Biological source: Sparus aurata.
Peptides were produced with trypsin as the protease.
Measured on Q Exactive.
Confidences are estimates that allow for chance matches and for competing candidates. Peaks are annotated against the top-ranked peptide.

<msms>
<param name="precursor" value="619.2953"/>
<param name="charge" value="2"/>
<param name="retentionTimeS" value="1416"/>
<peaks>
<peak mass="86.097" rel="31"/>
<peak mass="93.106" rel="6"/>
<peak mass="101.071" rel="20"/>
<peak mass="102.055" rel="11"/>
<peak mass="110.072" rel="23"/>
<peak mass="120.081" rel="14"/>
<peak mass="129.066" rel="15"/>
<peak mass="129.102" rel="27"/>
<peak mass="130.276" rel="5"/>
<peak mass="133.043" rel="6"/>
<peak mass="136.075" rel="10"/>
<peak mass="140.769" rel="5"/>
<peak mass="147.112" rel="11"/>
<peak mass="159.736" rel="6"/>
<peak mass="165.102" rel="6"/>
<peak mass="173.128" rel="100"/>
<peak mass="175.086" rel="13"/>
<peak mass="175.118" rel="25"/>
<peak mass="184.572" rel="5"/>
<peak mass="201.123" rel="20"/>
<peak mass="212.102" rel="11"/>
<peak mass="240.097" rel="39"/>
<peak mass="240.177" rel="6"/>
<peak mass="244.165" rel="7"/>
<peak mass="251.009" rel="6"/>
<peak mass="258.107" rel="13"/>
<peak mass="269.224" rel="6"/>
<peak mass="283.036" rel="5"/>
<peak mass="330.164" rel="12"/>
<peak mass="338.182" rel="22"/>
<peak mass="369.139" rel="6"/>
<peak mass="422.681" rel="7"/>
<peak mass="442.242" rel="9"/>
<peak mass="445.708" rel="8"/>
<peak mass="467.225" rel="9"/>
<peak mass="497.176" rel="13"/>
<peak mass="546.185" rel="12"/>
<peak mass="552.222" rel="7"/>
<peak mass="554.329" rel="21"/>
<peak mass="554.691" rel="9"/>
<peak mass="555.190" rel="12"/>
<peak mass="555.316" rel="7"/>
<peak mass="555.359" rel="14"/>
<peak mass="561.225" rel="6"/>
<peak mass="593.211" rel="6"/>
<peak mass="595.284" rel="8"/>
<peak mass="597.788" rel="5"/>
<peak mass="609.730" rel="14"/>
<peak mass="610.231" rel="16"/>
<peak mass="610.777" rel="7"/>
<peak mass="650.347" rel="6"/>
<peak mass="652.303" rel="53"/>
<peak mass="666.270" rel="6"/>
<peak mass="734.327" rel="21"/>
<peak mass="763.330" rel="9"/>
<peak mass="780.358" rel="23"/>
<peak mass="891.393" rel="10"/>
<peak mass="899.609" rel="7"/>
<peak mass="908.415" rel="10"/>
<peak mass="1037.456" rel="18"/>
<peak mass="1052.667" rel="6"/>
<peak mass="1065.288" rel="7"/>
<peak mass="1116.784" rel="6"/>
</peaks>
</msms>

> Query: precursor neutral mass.
1236.576 Da, the result of (m/z minus 1.00728) times 2.

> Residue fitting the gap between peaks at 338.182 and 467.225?
Gap: 129.043 | Match: glutamate (E) | Residue mass: 129.043

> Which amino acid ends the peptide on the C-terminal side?
Arginine, R.

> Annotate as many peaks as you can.
175.118 -> y1 +R, 338.182 -> y2 +Y, 467.225 -> y3 +E, 595.284 -> y4 +Q, 652.303 -> y5 +G, 780.358 -> y6 +Q, 908.415 -> y7 +Q, 1037.456 -> y8 +E, 201.123 -> b2 +SI, 330.164 -> b3 +E, 763.330 -> y6-NH3, 891.393 -> y7-NH3, 445.708 -> y7-H2O++, 173.128 -> a2, 610.777 -> prec-NH3++, 240.097 -> EQ-H2O internal, 258.107 -> EQ internal, 86.097 -> imm L/I, 101.071 -> imm Q, 102.055 -> imm E, 136.075 -> imm Y

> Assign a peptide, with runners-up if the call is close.
1) SIEQQGQEYR: 99%

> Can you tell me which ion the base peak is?
Ion: a2. m/z: 173.128. Corresponds to the first 2 residues (SI), charge 1+, minus CO.

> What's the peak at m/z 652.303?
The peak at m/z 652.303 is assigned to y5, which represents the last 5 residues (GQEYR), charge 1+.

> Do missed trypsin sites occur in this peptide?
There are none.

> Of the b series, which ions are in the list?
b2 and b3.